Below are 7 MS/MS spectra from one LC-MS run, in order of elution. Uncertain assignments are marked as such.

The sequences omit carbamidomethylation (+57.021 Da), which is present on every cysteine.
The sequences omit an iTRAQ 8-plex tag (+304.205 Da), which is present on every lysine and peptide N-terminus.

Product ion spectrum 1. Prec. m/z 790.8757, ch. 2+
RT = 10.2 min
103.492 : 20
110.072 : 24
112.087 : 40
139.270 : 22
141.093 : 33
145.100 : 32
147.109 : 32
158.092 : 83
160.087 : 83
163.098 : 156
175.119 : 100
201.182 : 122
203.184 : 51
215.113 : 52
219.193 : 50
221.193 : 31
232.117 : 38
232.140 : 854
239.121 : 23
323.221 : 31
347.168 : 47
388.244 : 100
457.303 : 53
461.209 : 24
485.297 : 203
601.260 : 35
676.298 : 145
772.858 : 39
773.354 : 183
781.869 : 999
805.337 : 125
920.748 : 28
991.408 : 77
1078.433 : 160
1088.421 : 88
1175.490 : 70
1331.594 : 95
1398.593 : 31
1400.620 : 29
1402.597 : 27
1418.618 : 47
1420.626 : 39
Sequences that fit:
  TPSGEESQNDGR (0.99)
Peak annotations:
| m/z | ion |
|---|---|
| 112.087 | imm(R-NH3) |
| 158.092 | y1-NH3 |
| 175.119 | y1 |
| 215.113 | y2-NH3 |
| 232.140 | y2 |
| 347.168 | y3 |
| 461.209 | y4 |
| 485.297 | b2-H2O |
| 676.298 | y6 |
| 781.869 | parent-H2O++ |
| 805.337 | y7 |
| 991.408 | y9 |
| 1078.433 | y10 |
| 1175.490 | y11 |
| 1331.594 | b10-H2O |

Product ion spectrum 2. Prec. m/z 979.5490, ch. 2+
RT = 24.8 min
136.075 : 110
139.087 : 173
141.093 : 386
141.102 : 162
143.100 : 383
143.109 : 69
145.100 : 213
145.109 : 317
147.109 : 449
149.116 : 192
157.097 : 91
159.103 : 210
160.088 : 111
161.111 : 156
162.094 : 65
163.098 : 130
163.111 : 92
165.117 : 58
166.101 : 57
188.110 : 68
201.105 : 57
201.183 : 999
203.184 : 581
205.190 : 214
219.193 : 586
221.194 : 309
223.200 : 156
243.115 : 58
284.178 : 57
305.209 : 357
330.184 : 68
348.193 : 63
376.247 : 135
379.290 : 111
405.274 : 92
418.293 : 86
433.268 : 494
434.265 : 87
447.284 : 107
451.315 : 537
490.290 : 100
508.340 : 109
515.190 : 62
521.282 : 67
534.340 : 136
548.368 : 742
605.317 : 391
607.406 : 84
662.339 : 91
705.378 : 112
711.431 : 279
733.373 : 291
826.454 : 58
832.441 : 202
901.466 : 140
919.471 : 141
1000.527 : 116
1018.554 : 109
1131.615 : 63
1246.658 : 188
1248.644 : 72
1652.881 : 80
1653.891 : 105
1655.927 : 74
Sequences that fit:
  QGN[Deamidated]GAVSVIDYPK selected as M+1 (0.90)
Peak annotations:
| m/z | ion |
|---|---|
| 136.075 | imm(Y) |
| 305.209 | tag ion |
| 405.274 | a1 |
| 433.268 | b1 |
| 451.315 | y1 |
| 490.290 | b2 |
| 548.368 | y2 |
| 605.317 | b3 |
| 662.339 | b4 |
| 705.378 | a5 |
| 711.431 | y3 |
| 733.373 | b5 |
| 826.454 | y4 |
| 832.441 | b6 |
| 901.466 | b7-H2O |
| 919.471 | b7 |
| 1000.527 | b8-H2O |
| 1131.615 | b9 |
| 1246.658 | b10 |

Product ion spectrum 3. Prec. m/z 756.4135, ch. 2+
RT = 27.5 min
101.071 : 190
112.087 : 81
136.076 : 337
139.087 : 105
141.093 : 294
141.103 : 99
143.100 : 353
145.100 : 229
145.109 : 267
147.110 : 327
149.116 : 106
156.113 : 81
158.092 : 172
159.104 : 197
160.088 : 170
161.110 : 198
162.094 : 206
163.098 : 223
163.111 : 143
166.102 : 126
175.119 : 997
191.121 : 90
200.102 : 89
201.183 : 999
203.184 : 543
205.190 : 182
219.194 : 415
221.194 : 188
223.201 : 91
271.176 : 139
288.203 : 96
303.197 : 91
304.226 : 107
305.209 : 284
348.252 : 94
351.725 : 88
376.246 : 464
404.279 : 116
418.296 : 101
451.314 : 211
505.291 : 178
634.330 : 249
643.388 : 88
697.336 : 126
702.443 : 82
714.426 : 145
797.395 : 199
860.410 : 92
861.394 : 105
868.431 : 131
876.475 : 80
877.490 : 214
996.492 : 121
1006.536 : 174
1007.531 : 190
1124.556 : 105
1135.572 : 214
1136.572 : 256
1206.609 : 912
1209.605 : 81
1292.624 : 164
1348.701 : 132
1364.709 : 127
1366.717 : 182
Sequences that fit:
  AEEYAQQVLR selected as M+1 (0.99)
Peak annotations:
| m/z | ion |
|---|---|
| 101.071 | imm(Q) |
| 112.087 | imm(R-NH3) |
| 136.076 | imm(Y) |
| 158.092 | y1-NH3 |
| 175.119 | y1 |
| 271.176 | y2-NH3 |
| 288.203 | y2 |
| 348.252 | a1 |
| 376.246 | b1 |
| 505.291 | b2 |
| 634.330 | b3 |
| 643.388 | y5 |
| 714.426 | y6 |
| 797.395 | b4 |
| 868.431 | b5 |
| 877.490 | y7 |
| 996.492 | b6 |
| 1006.536 | y8 |
| 1007.531 | y8 isotope |
| 1124.556 | b7 |
| 1135.572 | y9 |
| 1136.572 | y9 isotope |
| 1206.609 | b8-NH3 |

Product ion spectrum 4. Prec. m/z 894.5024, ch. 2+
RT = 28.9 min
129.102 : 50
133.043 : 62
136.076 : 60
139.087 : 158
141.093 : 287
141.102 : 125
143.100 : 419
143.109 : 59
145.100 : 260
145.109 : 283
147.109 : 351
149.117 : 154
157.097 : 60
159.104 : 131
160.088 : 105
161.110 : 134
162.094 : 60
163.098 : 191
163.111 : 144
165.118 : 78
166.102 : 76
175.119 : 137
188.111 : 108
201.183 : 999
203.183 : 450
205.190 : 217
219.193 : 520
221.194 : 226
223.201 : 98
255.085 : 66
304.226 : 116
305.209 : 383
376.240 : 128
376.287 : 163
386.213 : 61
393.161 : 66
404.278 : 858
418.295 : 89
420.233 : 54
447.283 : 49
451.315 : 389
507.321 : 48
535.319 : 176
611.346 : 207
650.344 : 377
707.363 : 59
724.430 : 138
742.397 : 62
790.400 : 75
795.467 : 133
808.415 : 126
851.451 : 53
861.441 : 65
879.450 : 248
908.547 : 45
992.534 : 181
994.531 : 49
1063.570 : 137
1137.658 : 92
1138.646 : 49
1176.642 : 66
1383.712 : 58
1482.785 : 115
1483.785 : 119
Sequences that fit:
  VMDGTAIALCK selected as M+1 (0.99)
Peak annotations:
| m/z | ion |
|---|---|
| 133.043 | imm(C(cam)) |
| 305.209 | tag ion |
| 376.287 | a1 |
| 404.278 | b1 |
| 451.315 | y1 |
| 507.321 | a2 |
| 535.319 | b2 |
| 611.346 | y2 |
| 650.344 | b3 |
| 707.363 | b4 |
| 724.430 | y3 |
| 790.400 | b5-H2O |
| 795.467 | y4 |
| 808.415 | b5 |
| 851.451 | a6 |
| 861.441 | b6-H2O |
| 879.450 | b6 |
| 908.547 | y5 |
| 992.534 | b7 |
| 1063.570 | b8 |
| 1137.658 | y8 |
| 1383.712 | y10 |

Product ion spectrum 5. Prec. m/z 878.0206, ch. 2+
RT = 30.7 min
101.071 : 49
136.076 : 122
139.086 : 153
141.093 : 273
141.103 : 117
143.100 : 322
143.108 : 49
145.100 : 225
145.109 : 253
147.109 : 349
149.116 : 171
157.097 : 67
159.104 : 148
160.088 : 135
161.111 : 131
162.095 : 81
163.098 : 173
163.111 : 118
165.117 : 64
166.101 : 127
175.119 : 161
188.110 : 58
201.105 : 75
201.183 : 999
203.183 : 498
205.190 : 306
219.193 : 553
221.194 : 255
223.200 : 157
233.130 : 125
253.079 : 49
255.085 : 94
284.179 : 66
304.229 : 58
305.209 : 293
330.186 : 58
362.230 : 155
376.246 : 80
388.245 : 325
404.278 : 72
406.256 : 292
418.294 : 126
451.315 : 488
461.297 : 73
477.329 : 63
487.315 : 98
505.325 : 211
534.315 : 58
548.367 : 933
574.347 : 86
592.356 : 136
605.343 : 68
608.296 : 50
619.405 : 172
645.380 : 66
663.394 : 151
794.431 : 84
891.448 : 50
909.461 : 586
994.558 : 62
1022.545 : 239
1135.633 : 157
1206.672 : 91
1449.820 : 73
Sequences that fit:
  TVSAMDILAPK selected as M+1 (0.99)
Peak annotations:
| m/z | ion |
|---|---|
| 305.209 | tag ion |
| 406.256 | b1 |
| 451.315 | y1 |
| 477.329 | a2 |
| 487.315 | b2-H2O |
| 505.325 | b2 |
| 548.367 | y2 |
| 574.347 | b3-H2O |
| 592.356 | b3 |
| 619.405 | y3 |
| 645.380 | b4-H2O |
| 663.394 | b4 |
| 794.431 | b5 |
| 891.448 | b6-H2O |
| 909.461 | b6 |
| 1022.545 | b7 |
| 1135.633 | b8 |
| 1206.672 | b9 |

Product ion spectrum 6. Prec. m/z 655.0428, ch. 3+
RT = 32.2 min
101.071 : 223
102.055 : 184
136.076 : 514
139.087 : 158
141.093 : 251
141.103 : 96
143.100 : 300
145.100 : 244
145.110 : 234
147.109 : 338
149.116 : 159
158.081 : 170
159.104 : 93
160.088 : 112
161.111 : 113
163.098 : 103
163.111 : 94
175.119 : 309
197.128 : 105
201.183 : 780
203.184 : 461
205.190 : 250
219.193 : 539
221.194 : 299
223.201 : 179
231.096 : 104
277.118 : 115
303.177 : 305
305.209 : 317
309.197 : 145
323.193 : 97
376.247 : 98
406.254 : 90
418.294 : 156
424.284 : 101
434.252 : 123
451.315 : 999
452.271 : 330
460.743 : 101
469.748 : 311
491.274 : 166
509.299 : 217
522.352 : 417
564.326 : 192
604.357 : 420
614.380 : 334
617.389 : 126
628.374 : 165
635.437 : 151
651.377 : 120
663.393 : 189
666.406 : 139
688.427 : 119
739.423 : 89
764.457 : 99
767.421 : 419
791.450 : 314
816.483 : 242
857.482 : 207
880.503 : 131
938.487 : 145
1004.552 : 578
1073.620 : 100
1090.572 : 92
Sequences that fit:
  TGTVQM[Oxidation]FELLAK selected as M+1 (0.99)
Peak annotations:
| m/z | ion |
|---|---|
| 101.071 | imm(Q) |
| 102.055 | imm(E) |
| 305.209 | tag ion |
| 406.254 | b1 |
| 451.315 | y1 |
| 522.352 | y2 |
| 564.326 | b3 |
| 635.437 | y3 |
| 663.393 | b4 |
| 791.450 | b5 |
| 938.487 | b6 |

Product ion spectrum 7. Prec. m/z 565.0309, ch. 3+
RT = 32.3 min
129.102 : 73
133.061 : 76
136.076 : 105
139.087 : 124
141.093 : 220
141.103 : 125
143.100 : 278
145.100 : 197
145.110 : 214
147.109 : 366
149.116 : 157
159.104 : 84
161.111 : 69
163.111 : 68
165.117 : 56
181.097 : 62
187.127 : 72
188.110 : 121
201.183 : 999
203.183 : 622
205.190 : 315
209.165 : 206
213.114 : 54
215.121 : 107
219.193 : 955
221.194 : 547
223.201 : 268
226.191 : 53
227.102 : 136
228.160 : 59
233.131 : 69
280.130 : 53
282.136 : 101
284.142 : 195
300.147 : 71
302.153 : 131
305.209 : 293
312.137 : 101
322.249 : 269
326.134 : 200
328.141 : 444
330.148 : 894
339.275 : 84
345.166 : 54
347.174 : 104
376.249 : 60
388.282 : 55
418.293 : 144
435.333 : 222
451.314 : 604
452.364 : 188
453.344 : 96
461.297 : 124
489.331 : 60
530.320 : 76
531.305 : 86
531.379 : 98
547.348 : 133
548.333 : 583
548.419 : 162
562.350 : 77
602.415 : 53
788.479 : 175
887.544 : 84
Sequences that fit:
  LIAGEVLIQK selected as M+1 (0.60)
  LIAGEVLIQ[Deamidated]K (0.05)
A deamidated peptide is hard to tell from a heavier isotope of the unmodified one.
Peak annotations, taking the likeliest candidate:
| m/z | ion |
|---|---|
| 305.209 | tag ion |
| 418.293 | b1 |
| 451.314 | y1 |
| 531.379 | b2 |
| 562.350 | y2-NH3 |
| 602.415 | b3 |
| 788.479 | b5 |
| 887.544 | b6 |

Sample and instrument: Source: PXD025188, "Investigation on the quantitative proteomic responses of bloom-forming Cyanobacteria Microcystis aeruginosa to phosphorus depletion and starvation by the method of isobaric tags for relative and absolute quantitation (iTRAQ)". Sample from Microcystis aeruginosa. Digestion enzyme: trypsin. Spectra from Q Exactive HF, fragmentation method HCD.